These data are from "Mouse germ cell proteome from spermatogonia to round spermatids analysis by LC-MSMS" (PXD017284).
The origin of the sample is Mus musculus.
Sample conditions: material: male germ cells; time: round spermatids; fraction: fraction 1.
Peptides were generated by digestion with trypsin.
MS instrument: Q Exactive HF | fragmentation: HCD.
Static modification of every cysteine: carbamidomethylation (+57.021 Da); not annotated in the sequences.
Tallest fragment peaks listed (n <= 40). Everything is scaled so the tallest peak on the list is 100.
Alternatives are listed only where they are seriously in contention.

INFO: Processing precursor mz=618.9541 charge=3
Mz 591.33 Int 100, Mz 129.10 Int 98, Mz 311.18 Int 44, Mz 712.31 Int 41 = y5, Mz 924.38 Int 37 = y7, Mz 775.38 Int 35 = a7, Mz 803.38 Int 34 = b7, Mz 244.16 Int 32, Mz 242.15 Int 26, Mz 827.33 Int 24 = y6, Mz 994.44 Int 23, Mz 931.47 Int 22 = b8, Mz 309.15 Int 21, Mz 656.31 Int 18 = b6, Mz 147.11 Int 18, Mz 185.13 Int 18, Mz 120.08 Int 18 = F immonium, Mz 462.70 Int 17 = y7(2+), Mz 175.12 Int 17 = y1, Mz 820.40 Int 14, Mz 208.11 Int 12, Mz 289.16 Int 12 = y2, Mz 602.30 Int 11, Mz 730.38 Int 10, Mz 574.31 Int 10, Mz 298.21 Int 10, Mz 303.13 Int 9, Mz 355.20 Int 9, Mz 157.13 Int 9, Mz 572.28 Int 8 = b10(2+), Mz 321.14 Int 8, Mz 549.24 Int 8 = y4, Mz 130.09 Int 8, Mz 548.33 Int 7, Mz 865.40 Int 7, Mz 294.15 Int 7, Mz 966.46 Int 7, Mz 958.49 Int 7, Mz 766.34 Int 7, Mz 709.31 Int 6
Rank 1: RQQEGGFKPN(deam)YMENR
Assignment confidence: 99%
Formula: C78H119N25O26S
Calculated monoisotopic mass: 1853.8479 Da
Mass error: -4.0 ppm
Backbone bonds with an ion: 8 of 14
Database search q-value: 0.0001
From protein: Paraspeckle component 1 (Pspc1, Q8R326)
Residues whose order the peaks leave open: R1-G6, M12-E13